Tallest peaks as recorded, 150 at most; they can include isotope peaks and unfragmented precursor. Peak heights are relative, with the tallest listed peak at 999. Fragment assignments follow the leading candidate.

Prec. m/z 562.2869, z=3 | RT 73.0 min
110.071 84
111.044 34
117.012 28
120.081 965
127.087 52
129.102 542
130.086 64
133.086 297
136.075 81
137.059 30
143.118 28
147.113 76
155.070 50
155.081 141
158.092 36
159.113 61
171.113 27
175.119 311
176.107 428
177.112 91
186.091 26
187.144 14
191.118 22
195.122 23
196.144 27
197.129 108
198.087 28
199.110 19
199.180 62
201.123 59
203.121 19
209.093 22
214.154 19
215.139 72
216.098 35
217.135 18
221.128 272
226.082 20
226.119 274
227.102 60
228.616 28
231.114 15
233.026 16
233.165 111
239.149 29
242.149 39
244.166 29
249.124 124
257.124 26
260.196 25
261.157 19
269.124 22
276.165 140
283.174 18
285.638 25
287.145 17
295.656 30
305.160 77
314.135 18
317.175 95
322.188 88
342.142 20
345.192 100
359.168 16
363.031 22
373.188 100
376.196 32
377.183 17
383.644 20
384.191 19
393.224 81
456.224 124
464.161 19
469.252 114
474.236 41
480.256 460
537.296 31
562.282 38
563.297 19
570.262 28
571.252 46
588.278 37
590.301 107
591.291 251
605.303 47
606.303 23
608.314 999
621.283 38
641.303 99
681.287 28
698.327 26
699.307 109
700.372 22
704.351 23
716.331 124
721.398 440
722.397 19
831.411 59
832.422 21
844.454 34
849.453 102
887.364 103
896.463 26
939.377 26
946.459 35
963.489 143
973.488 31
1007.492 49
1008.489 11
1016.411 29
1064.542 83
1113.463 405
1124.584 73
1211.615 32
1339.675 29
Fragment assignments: 175.119 -> y1 +R | 322.188 -> y2 +F | 393.224 -> y3 +A | 480.256 -> y4 +S | 608.314 -> y5 +Q | 721.398 -> y6 +I | 849.453 -> y7 +Q | 1064.542 -> y9 +TN | 1211.615 -> y10 +F | 1339.675 -> y12 +GA | 249.124 -> b2 +FT | 474.236 -> b5 +PGA | 158.092 -> y1-NH3 | 305.160 -> y2-NH3 | 376.196 -> y3-NH3 | 590.301 -> y5-H2O | 591.291 -> y5-NH3 | 295.656 -> y5-H2O(2+) | 231.114 -> b2-H2O | 456.224 -> b5-H2O | 221.128 -> a2 | 562.282 -> prec(3+) | 127.087 -> internal-PG-CO | 155.081 -> internal-PG | 198.087 -> internal-TN-H2O | 214.154 -> internal-QI-CO | 216.098 -> internal-TN | 226.119 -> internal-PGA | 242.149 -> internal-QI | 373.188 -> internal-PGAF | 377.183 -> internal-GAFT | 588.278 -> internal-PGAFTN | 120.081 -> immonium F | 722.397 -> y6 M+1
Candidate peptides:
- FTPGAFTNQIQSAFR (almost certain)
Elemental formula: C77H113N21O22; Mass error: +1.2 ppm; Matched intensity: 52%; Bond coverage: 11 of 14; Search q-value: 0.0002; Protein: Small ribosomal subunit protein uS2 (410486, A0A7M7IVZ1); Protein positions: 103-117; Species: Apis mellifera; Observed mass: 1683.839 Da
Further peaks fit a co-eluting peptide: FLSVKPEMDGDFFR [z=3] - 469.252 -> y3 | 641.303 -> y5 | 1016.411 -> y8 | 1113.463 -> y9

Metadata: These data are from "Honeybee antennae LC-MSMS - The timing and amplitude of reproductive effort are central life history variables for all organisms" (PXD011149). This one is from Apis mellifera. Proteolysis was carried out with trypsin. The measurements were made on Q Exactive.